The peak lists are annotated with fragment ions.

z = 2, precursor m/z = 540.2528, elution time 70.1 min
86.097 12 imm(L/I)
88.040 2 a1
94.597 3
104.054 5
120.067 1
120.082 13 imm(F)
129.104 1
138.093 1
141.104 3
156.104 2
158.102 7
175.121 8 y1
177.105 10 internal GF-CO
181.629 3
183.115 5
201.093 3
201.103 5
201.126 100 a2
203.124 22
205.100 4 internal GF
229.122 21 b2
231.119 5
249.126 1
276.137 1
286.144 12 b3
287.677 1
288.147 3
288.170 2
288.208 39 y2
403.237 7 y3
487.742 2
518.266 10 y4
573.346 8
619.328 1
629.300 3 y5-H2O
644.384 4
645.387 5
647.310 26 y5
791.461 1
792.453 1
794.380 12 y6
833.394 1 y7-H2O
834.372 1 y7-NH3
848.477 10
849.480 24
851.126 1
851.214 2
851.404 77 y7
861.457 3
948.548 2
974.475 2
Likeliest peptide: DLGFEDDIR (high, 99%)
Molecular formula: C46H70N12O18; Monoisotopic mass: 1078.4931 Da; Error: -1.9 ppm; Intensity explained: 72%; Bonds covered: 7 of 8; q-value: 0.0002; Peptide ends: one end was not made by the enzyme; Order not fixed by the main ion series: D1-L2

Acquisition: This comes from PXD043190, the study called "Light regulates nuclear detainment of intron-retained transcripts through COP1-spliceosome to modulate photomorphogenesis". The origin of the sample is Arabidopsis thaliana. Experimental condition: genotype: DCS2 overexpression (YFP tag); treatment: immunoprecipitation bait DCS2 (YFP tag). The digestion used trypsin. Peptides were fragmented with HCD and the spectra were recorded on Orbitrap Fusion.